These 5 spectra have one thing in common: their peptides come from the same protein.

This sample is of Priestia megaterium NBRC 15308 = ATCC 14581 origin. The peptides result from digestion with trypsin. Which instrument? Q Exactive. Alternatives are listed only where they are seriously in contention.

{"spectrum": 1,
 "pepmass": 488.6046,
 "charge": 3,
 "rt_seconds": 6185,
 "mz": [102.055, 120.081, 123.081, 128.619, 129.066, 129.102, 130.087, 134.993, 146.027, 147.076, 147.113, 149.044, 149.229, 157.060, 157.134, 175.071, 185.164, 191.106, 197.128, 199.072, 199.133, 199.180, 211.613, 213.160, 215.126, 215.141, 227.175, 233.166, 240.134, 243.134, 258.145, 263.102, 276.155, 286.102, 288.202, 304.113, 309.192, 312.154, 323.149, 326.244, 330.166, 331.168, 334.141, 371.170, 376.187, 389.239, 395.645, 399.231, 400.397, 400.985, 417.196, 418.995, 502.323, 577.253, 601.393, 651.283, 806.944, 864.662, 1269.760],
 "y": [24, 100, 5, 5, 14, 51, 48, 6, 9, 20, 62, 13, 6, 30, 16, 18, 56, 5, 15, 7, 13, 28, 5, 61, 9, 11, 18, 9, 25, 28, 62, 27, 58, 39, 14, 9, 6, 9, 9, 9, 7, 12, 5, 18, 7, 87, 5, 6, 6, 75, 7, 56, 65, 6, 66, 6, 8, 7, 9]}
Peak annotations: 147.113 y1, 276.155 y2, 389.239 y3, 502.323 y4, 601.393 y5, 175.071 b2, 304.113 b3, 417.196 b4, 129.102 y1-H2O, 130.087 y1-NH3, 258.145 y2-H2O, 157.060 b2-H2O, 286.102 b3-H2O, 147.076 a2, 185.164 int(LV-CO), 199.180 int(IL-CO), 213.160 int(LV), 227.175 int(IL), 243.134 int(EL), 263.102 int(FD), 312.154 int(SEL-H2O), 326.244 int(LVI), 330.166 int(SEL), 334.141 int(FDA), 376.187 int(LFD), 102.055 immonium E, 120.081 immonium F
Top candidate: SSELFDALVILEK [confident]

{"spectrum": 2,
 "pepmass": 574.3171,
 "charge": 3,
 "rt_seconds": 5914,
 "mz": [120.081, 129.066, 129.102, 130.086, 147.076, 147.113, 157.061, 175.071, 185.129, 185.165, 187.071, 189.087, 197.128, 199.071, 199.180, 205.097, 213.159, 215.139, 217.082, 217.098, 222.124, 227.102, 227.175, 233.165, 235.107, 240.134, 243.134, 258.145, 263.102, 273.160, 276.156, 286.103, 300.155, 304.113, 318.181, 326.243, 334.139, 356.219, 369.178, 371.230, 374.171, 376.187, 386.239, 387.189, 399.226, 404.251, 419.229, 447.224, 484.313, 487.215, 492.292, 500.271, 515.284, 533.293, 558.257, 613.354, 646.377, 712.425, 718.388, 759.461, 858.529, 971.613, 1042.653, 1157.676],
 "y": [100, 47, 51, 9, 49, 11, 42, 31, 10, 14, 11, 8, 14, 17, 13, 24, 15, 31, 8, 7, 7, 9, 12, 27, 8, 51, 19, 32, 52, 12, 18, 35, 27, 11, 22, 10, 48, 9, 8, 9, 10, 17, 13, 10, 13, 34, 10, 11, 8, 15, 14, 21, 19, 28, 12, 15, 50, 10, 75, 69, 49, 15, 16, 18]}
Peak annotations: 147.113 y1, 276.156 y2, 404.251 y3, 533.293 y4, 646.377 y5, 759.461 y6, 858.529 y7, 971.613 y8, 1042.653 y9, 1157.676 y10, 175.071 b2, 304.113 b3, 129.102 y1-H2O, 130.086 y1-NH3, 258.145 y2-H2O, 386.239 y3-H2O, 515.284 y4-H2O, 371.230 y6-H2O²⁺, 157.061 b2-H2O, 286.103 b3-H2O, 147.076 a2, 185.129 int(AL), 185.165 int(LV-CO), 187.071 int(DA), 189.087 int(SE-CO), 199.071 int(SE-H2O), 199.180 int(IL-CO), 213.159 int(LV), 215.139 int(EL-CO), 217.082 int(SE), 227.175 int(IL), 235.107 int(FD-CO), 243.134 int(EL), 263.102 int(FD), 300.155 int(DAL), 326.243 int(LVI), 334.139 int(FDA), 356.219 int(ILE), 369.178 int(EKE-H2O), 376.187 int(LFD), 387.189 int(EKE), 399.226 int(DALV), 447.224 int(LFDA), 484.313 int(ILEK), 500.271 int(LEKE), 120.081 immonium F
Top candidate: SSELFDALVILEKEK [confident]

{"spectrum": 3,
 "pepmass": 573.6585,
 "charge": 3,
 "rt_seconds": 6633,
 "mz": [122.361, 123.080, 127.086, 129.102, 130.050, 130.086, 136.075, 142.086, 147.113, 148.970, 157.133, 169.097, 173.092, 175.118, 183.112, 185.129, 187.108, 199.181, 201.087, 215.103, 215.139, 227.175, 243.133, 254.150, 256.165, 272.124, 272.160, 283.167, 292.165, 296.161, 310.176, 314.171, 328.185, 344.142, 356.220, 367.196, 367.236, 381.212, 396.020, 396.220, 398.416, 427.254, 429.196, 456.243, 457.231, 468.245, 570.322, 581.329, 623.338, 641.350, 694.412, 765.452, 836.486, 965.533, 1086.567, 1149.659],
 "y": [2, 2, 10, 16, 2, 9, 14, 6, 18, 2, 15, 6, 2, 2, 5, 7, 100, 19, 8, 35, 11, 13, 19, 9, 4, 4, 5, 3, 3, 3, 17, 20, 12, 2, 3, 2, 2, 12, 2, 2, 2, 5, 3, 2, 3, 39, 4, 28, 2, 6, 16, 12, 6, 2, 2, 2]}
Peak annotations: 147.113 y1, 310.176 y2, 381.212 y3, 468.245 y4, 581.329 y5, 694.412 y6, 765.452 y7, 836.486 y8, 965.533 y9, 1149.659 y11, 215.103 b2, 328.185 b3, 641.350 b6, 129.102 y1-H2O, 130.086 y1-NH3, 292.165 y2-H2O, 623.338 b6-H2O, 187.108 a2, 157.133 int(AI-CO), 173.092 int(EA-CO), 185.129 int(AI), 199.181 int(II-CO), 201.087 int(EA), 215.139 int(IE-CO), 227.175 int(II), 243.133 int(IE), 254.150 int(ISA-H2O), 256.165 int(AAL), 272.124 int(EAA), 272.160 int(ISA), 296.161 int(IEA-H2O), 314.171 int(IEA), 356.220 int(IIE), 427.254 int(IIEA), 136.075 immonium Y
Top candidate: DVIIEAIEAALISAYK [confident]

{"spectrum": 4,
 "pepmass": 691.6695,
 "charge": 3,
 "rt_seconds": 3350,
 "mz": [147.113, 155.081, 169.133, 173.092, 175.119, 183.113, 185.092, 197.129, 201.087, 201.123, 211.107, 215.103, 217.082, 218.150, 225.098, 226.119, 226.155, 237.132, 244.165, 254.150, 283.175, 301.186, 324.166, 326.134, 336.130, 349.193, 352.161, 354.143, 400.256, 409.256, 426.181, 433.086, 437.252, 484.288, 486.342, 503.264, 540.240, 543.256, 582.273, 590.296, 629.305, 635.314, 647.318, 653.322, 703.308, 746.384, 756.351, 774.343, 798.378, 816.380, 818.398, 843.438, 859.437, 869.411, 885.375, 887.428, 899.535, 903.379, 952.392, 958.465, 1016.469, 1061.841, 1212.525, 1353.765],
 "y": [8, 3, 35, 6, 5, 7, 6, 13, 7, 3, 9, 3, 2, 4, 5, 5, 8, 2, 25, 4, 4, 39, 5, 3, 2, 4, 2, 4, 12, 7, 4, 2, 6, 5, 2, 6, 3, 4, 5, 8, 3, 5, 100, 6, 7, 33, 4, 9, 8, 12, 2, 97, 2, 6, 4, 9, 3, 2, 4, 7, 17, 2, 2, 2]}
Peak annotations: 147.113 y1, 244.165 y2, 301.186 y3, 400.256 y4, 503.264 y5, 590.296 y6, 647.318 y7, 324.166 y7²⁺, 746.384 y8, 843.438 y9, 958.465 y10, 629.305 y13²⁺, 201.123 b2, 437.252 b4, 653.322 b6, 816.380 b7, 887.428 b8, 1016.469 b9, 226.155 y2-H2O, 283.175 y3-H2O, 183.113 b2-H2O, 635.314 b6-H2O, 798.378 b7-H2O, 869.411 b8-H2O, 409.256 a4, 155.081 int(GP), 169.133 int(PV-CO), 173.092 int(AE-CO), 197.129 int(PV), 201.087 int(AE), 215.103 int(VD), 217.082 int(SE), 225.098 int(HS), 237.132 int(VH), 254.150 int(PVG), 336.130 int(HSE-H2O), 354.143 int(HSE), 543.256 int(PVGSCV)
Top candidate: ISVHSEYAEVDPVGSCVGPK [confident]

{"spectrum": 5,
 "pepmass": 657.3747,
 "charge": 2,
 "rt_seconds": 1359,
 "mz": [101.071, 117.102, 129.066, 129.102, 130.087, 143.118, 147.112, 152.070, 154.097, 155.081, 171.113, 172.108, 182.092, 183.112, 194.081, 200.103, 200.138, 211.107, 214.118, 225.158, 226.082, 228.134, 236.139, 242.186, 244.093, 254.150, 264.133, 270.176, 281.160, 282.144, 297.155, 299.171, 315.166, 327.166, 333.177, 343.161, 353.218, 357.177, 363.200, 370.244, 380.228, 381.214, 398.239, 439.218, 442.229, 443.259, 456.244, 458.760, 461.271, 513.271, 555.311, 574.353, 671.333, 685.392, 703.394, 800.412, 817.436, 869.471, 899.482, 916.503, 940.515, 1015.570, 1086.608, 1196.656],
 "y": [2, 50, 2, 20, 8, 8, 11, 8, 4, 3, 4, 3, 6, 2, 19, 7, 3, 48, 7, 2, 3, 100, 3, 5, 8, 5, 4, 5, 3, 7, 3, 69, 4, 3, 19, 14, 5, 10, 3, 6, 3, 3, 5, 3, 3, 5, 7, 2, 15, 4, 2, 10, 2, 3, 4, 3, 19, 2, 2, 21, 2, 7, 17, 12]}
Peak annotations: 147.112 y1, 333.177 y3, 461.271 y4, 574.353 y5, 703.394 y6, 817.436 y7, 916.503 y8, 458.760 y8²⁺, 1015.570 y9, 1086.608 y10, 228.134 b2, 299.171 b3, 398.239 b4, 129.102 y1-H2O, 130.087 y1-NH3, 315.166 y3-H2O, 443.259 y4-H2O, 685.392 y6-H2O, 800.412 y7-NH3, 899.482 y8-NH3, 1196.656 y11-H2O, 211.107 b2-NH3, 281.160 b3-H2O, 282.144 b3-NH3, 380.228 b4-H2O, 381.214 b4-NH3, 200.138 a2, 370.244 a4, 143.118 int(AV-CO), 171.113 int(AV), 172.108 int(QA-CO), 200.103 int(QA), 214.118 int(VN), 226.082 int(NE-H2O), 242.186 int(LK), 244.093 int(NE), 343.161 int(VNE), 357.177 int(NEL), 442.229 int(VVNE), 456.244 int(VNEL), 101.071 immonium Q
Top candidate: VQAVVNELKGEK [confident]

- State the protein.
  Transcription termination/antitermination protein NusA (nusA, A0A0B6AQV5).

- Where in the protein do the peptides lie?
  SSELFDALVILEK (2-14), SSELFDALVILEKEK (2-16), DVIIEAIEAALISAYK (21-36), ISVHSEYAEVDPVGSCVGPK (235-254), VQAVVNELKGEK (258-269).

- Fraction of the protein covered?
  The sequence coverage is 63 of 370 residues, equal to 17%.